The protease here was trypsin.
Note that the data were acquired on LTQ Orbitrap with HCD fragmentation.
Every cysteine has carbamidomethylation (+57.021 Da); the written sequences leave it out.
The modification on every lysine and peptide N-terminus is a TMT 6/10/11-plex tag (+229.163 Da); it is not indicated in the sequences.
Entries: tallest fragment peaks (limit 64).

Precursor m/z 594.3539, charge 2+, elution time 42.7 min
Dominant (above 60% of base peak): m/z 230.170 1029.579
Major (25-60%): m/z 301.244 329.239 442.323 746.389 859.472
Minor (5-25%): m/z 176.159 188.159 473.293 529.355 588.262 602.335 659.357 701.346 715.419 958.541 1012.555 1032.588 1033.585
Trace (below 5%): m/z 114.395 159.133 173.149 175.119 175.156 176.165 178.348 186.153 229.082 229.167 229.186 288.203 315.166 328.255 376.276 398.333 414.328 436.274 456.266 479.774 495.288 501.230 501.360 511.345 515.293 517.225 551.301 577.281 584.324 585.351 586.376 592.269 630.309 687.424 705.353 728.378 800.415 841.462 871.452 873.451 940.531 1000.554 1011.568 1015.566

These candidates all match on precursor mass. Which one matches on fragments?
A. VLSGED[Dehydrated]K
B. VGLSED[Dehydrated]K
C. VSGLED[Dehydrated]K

Answer: A

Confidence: 90%
Ion assignments:
m/z 230.170: tag ion
m/z 301.244: a1
m/z 329.239: b1
m/z 376.276: y1
m/z 414.328: a2
m/z 442.323: b2
m/z 456.266: y2-17
m/z 473.293: y2
m/z 501.360: a3
m/z 511.345: b3-18
m/z 529.355: b3
m/z 584.324: y3-18
m/z 585.351: precursor-18^2+
m/z 586.376: b4
m/z 602.335: y3
m/z 659.357: y4
m/z 687.424: a5
m/z 715.419: b5
m/z 728.378: y5-18
m/z 746.389: y5
m/z 841.462: y6-18
m/z 859.472: y6